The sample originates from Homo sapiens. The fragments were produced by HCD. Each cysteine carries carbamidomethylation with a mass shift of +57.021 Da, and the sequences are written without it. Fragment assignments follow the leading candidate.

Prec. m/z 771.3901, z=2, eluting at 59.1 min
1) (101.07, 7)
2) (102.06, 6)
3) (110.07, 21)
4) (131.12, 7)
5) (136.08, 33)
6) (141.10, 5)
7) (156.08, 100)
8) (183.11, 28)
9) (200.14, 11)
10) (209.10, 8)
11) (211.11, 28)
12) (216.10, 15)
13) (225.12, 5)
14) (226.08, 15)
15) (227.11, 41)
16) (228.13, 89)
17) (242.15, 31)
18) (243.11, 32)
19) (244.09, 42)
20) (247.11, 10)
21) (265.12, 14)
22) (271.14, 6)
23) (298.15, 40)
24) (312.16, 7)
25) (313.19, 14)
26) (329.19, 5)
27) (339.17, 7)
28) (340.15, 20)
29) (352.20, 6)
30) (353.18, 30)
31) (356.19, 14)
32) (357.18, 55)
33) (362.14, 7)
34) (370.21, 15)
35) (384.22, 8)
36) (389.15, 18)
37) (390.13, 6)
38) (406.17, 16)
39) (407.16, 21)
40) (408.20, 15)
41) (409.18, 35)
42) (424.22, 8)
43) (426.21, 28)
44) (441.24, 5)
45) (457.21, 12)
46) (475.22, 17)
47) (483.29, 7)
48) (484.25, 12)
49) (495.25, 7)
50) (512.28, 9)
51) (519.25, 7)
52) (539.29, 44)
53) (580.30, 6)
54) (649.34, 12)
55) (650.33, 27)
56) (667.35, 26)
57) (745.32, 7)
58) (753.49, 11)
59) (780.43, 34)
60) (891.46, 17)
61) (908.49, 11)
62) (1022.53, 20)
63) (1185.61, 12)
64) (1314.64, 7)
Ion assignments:
y1 +H	156.08
y2 +A	227.11
y3 +A	298.15
y4 +Q	426.21
y5 +L	539.29
y6 +Q	667.35
y7 +L	780.43
y8 +Q	908.49
y9 +N	1022.53
y10 +Y	1185.61
y11 +E	1314.64
b2 +LN	228.13
b3 +E	357.18
y2-H2O	209.10
y4-H2O	408.20
y4-NH3	409.18
y6-NH3	650.33
y8-NH3	891.46
b2-NH3	211.11
b3-H2O	339.17
b3-NH3	340.15
a2	200.14
a3	329.19
internal NE-CO	216.10
internal NE-H2O	226.08
internal QL	242.15
internal NQ	243.11
internal NE	244.09
internal QAA	271.14
internal LQA	313.19
internal NQL	356.19
internal QLQ	370.21
internal LQAA	384.22
internal NEY-H2O	389.15
internal YNQ	406.17
internal NEY	407.16
internal QLQA	441.24
internal QLQL	483.29
internal NQLQ	484.25
Imm-Q	101.07
Imm-E	102.06
Imm-H	110.07
Imm-Y	136.08
Assignment: LNEYNQLQLQAAH (0.99)
Mass error: +1.5 ppm
Explained intensity: 82%
Cleavages seen: 11 of 12
Measured neutral mass: 1540.766 Da